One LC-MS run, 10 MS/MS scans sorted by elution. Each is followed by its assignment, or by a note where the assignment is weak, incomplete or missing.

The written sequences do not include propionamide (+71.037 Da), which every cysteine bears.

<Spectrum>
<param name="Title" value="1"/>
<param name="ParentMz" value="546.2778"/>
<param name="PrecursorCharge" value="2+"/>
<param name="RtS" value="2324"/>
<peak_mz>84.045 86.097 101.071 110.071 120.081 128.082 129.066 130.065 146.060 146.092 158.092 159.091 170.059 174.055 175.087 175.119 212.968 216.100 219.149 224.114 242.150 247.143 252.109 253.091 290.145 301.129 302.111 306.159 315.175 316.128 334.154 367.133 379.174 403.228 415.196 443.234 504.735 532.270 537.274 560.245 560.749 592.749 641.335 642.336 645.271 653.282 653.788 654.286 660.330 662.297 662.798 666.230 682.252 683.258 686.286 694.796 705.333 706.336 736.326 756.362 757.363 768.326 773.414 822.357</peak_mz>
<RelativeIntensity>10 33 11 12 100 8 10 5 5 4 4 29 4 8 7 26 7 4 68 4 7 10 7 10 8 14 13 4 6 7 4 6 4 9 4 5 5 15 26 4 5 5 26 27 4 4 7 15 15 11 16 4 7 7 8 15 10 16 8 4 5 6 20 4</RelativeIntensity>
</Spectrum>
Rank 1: QW[Trp->Kynurenin]LQEIDR
Confidence: 90%
Ions assigned: imm. E-H2O = 84.045, imm. L/I = 86.097, a1 = 101.071, y1-NH3 = 158.092, imm. W = 159.091, y1 = 175.119, y2 = 290.145, b2-H2O = 301.129, b2-NH3 = 302.111, y3 = 403.228, b3-NH3 = 415.196, y4 = 532.270, precursor-H2O++ = 537.274, y5 = 660.330, y6 = 773.414

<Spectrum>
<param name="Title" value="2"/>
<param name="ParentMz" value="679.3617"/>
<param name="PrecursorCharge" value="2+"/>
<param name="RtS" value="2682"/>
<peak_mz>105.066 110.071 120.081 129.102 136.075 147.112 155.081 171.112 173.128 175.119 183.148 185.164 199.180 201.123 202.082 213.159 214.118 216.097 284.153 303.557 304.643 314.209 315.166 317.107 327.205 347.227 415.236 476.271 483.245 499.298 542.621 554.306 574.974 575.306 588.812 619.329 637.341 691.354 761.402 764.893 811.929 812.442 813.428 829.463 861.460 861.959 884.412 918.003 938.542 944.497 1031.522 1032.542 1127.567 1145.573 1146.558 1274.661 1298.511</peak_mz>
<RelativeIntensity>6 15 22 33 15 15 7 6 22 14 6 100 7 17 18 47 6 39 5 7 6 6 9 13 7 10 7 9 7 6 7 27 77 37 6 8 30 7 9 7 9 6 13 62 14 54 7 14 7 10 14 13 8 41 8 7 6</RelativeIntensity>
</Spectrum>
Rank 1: IVNSDPIE[Methyl]ESIK
Confidence: 85%
Taxon: Bos taurus
Ions assigned: y1-H2O = 129.102, y1 = 147.112, a2 = 185.164, b2 = 213.159, internal-NSD = 317.107, b3 = 327.205, y3 = 347.227, y7++ = 415.236, y4 = 476.271, internal-PIE[Methyl]E = 483.245, y5 = 619.329, y7-NH3 = 812.442, y7 = 829.463, y8 = 944.497, y9 = 1031.522, y10-H2O = 1127.567, y10 = 1145.573

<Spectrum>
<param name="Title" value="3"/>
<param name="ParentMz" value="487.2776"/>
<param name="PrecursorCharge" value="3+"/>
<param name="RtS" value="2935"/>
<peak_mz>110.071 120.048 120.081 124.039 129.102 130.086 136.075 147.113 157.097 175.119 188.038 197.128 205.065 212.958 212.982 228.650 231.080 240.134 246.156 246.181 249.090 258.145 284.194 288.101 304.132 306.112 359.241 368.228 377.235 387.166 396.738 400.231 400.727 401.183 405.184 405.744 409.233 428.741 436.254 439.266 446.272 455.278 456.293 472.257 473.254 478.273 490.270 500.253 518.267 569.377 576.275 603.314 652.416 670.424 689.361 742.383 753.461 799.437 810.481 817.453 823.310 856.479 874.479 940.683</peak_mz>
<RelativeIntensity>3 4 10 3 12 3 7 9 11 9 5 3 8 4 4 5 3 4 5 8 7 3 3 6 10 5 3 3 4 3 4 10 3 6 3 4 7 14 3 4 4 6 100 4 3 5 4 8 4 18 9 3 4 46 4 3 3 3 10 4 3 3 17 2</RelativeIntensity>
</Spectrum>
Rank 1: GVLCPFTLTLPAR at M+1
Confidence: 35%
Competing matches: GVLCPFTTLLPAR at M+1 - 5%
Ions assigned, assuming the first: imm. F = 120.081, a2 = 129.102, b2 = 157.097, y1 = 175.119, y4++ = 228.650, y2 = 246.156, y7-H2O++ = 377.235, y4-NH3 = 439.266, y4 = 456.293, y6-H2O = 652.416, y6 = 670.424, y7-H2O = 753.461

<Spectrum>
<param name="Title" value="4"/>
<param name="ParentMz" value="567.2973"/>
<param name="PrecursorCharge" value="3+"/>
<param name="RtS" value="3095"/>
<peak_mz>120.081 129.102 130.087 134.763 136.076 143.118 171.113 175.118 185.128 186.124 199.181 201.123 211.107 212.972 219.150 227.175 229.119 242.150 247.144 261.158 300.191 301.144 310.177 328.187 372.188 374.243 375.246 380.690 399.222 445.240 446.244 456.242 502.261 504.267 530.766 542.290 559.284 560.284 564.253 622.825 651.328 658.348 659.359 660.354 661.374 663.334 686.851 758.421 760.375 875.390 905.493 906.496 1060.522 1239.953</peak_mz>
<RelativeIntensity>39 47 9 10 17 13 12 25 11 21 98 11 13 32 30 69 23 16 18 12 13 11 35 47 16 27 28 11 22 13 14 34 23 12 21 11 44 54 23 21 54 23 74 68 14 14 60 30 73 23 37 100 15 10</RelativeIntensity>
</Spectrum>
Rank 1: [Formyl]-VTVAGLAGKDPVQCSR
Confidence: 90%
Taxon: Bos taurus
Ions assigned: y1 = 175.118, a2 = 201.123, b2-H2O = 211.107, b2 = 229.119, internal-AGL = 242.150, a3 = 300.191, b3-H2O = 310.177, b3 = 328.187, internal-AGKD = 372.188, y6++ = 380.690, b4 = 399.222, b5 = 456.242, y8++ = 502.261, y9++ = 530.766, y4 = 564.253, y11++ = 622.825, y12++ = 651.328, y5 = 663.334, y13++ = 686.851, y6 = 760.375, y7 = 875.390, y9 = 1060.522

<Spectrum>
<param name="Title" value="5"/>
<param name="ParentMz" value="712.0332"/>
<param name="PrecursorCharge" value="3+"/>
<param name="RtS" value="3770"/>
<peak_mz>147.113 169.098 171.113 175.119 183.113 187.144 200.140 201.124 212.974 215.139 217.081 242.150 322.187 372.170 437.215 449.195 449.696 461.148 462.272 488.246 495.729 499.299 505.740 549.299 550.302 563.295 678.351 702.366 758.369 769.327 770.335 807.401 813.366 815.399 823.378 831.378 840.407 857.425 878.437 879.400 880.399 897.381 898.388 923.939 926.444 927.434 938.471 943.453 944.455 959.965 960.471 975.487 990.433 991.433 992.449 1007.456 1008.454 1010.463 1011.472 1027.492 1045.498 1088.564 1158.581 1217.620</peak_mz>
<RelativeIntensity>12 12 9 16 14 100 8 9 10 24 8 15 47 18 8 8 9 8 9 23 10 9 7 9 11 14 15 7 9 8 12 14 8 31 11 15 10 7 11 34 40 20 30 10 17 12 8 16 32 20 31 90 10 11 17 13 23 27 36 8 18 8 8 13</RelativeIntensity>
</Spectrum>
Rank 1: TLSEEDLKEIPAEQLDFR at M+1
Confidence: 99%
Taxon: Bos taurus
Ions assigned: y1 = 175.119, a2 = 187.144, b2 = 215.139, y2 = 322.187, y3 = 437.215, internal-SEED = 461.148, y8++ = 488.246, y4 = 550.302, y5 = 678.351, y6 = 807.401, b15-NH3++ = 840.407, y7 = 878.437, y16++ = 959.965, y16++ M+1 = 960.471, y8 = 975.487, b9-H2O = 1027.492, b9 = 1045.498, y9 = 1088.564, b10 = 1158.581, y10 = 1217.620

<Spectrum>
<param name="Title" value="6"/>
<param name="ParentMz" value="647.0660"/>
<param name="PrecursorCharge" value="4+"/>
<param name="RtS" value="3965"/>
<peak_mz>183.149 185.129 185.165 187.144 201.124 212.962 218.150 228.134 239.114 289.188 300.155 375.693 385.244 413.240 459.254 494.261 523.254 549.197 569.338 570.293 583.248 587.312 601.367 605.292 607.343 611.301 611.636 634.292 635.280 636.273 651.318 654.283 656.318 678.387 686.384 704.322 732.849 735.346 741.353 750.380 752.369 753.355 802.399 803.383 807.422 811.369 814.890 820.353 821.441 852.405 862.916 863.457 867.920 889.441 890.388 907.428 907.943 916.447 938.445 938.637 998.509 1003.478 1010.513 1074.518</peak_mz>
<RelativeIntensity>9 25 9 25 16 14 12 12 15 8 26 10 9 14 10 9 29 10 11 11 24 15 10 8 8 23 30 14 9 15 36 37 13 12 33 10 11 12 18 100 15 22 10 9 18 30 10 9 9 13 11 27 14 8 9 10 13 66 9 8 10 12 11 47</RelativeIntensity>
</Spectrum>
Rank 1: VYDHVRVEPTDTSFMEAIEFAK at M+1
Confidence: 90%
Taxon: Bos taurus
Ions assigned: y2-NH3 = 201.124, y2 = 218.150, y4 = 494.261, y5 = 607.343, b11++ = 656.318, y6 = 678.387, b13-H2O++ = 741.353, b6-H2O = 752.369, b6-NH3 = 753.355, y7 = 807.422, b14-H2O++ = 814.890, y16++ = 907.943, b8 = 998.509

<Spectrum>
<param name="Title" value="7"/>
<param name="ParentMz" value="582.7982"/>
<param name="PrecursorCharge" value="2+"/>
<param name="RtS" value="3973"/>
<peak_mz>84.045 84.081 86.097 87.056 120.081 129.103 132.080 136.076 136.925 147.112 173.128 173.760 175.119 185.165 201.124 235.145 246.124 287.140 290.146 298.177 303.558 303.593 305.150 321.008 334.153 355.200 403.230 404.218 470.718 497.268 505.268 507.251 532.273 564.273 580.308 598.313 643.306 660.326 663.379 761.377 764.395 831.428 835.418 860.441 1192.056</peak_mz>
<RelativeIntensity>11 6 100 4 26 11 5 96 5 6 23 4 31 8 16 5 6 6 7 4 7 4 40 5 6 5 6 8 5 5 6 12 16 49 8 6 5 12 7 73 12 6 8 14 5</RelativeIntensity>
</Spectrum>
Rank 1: [Formyl]-LYVTQELDR
Confidence: 85%
Taxon: Bos taurus
Ions assigned: imm. E-H2O = 84.045, imm. L/I = 86.097, imm. Y = 136.076, internal-VT-CO = 173.128, y1 = 175.119, internal-VT = 201.124, b2-H2O = 287.140, y2 = 290.146, b2 = 305.150, y3 = 403.230, b3 = 404.218, b4 = 505.268, y4 = 532.273, y5-NH3 = 643.306, y5 = 660.326, y6 = 761.377, y7 = 860.441

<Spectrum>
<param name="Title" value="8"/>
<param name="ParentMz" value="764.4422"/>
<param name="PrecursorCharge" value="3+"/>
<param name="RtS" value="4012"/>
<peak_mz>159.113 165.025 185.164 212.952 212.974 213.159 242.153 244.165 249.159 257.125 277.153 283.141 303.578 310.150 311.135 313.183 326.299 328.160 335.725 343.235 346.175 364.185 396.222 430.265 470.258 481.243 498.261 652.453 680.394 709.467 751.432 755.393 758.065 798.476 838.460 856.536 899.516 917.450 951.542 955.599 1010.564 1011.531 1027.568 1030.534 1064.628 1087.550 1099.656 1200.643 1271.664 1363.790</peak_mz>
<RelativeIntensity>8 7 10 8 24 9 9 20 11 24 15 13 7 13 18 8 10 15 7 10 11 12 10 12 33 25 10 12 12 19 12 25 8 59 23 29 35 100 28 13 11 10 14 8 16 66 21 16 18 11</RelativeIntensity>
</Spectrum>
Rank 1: GRLIVIGFVSGYQTPTGLSPVK at M+2
Confidence: 90%
Taxon: Bos taurus
Ions assigned: y3 = 343.235, y4 = 430.265, b6 = 652.453, b7 = 709.467, y8 = 798.476, b8 = 856.536, y9 = 899.516, b9 = 955.599, y10-NH3 = 1010.564, y10 = 1027.568, b11 = 1099.656

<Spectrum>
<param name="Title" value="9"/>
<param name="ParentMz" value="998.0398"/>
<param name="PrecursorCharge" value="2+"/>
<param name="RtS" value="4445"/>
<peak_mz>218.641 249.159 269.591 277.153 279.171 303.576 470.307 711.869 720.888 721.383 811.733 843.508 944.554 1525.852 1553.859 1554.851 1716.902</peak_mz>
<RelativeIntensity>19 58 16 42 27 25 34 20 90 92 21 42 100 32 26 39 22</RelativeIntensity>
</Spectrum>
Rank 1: VTLRPYLTPNNNGLYIF
Confidence: 90%
Taxon: Bos taurus
Ions assigned: internal-YL-CO = 249.159, internal-YL = 277.153, y2 = 279.171, b4 = 470.307, b13-H2O++ = 711.869, b13++ = 720.888, b13++ M+1 = 721.383, b7 = 843.508, b8 = 944.554, a14 = 1525.852, b14 = 1553.859, b14 M+1 = 1554.851, b15 = 1716.902

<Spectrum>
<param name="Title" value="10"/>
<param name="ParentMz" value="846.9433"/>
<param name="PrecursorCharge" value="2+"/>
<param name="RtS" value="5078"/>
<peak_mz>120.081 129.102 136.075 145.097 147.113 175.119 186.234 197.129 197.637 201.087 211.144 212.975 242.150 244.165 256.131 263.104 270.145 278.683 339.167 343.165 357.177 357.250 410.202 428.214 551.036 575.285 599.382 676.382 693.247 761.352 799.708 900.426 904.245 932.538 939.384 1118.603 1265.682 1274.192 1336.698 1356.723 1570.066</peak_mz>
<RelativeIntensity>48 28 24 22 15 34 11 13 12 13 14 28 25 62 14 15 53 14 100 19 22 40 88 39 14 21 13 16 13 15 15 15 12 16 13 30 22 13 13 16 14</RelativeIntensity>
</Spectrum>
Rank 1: [Formyl]-QLSAFGEYVAEILPK
Confidence: 90%
Taxon: Bos taurus
Ions assigned: imm. F = 120.081, y1-H2O = 129.102, imm. Y = 136.075, y1 = 147.113, internal-AE = 201.087, internal-LP = 211.144, a2 = 242.150, y2 = 244.165, b2 = 270.145, b3-H2O = 339.167, b3 = 357.177, y3 = 357.250, b4-H2O = 410.202, b4 = 428.214, b5 = 575.285, y5 = 599.382, b7 = 761.352, y8 = 932.538, y10 = 1118.603, y11 = 1265.682, y12 = 1336.698

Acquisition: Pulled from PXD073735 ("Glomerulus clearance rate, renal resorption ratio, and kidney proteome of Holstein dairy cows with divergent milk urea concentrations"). Sample organism: Bos taurus. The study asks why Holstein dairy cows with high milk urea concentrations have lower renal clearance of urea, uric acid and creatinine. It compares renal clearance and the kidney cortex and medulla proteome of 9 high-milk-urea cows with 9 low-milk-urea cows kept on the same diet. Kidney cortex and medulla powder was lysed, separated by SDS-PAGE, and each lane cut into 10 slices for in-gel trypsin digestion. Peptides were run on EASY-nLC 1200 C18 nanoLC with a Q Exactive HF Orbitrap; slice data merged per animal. Recorded for this sample: strain: German Holstein; material: kidney cortex and medulla; medium: total mixed ration, 15% crude protein. The sample was digested using trypsin. Spectrometer: Q Exactive HF.